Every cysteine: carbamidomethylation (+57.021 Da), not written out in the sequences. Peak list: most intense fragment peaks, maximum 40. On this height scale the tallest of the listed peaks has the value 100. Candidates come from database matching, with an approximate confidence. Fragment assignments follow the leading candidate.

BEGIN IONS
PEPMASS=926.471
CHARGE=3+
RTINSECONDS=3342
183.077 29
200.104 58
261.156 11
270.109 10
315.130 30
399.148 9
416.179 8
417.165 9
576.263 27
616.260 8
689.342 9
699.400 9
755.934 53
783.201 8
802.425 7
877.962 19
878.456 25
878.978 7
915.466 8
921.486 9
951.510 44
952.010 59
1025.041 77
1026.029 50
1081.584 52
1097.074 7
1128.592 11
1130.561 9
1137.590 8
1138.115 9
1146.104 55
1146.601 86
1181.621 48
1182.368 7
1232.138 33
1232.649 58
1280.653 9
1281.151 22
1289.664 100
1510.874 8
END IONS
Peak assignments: 1289.664 = y(23)++; 1146.601 = y(20)++ 13C; 1025.041 = y(18)++; 952.010 = y(17)++ 13C; 1232.649 = y(22)++ 13C; 200.104 = b(2); 1146.104 = y(20)++; 755.934 = y(14)++; 1081.584 = y(19)++; 1181.621 = y(21)++; 951.510 = y(17)++; 1232.138 = y(22)++; 315.130 = b(3); 183.077 = b(2)-NH3; 576.263 = y(5); 878.456 = y(16)++ 13C; 1281.151 = y(23)-NH3++; 877.962 = y(16)++; 261.156 = y(2); 1128.592 = y(11); 1280.653 = y(23)-H2O++; 699.400 = y(13)++; 417.165 = int DTAE; 399.148 = b(4)-NH3; 689.342 = y(6); 1137.590 = y(20)-NH3++; 416.179 = b(4); 1510.874 = y(14); 616.260 = b(6); 802.425 = y(7)
Ranking: {"AQDTAELFFEDIRLPASALLGEENK": "99%"}
Chemical formula: C123H193N31O42
Intensity explained: 89%
Backbone bonds with an ion: 15 of 24
Order not fixed by the main ion series: A1-Q2, E10-D11, R13-L14, P15-A18, G21-E23, N24-K25

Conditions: Sample source (organism): Homo sapiens. Digestion: trypsin. Fragmented by HCD.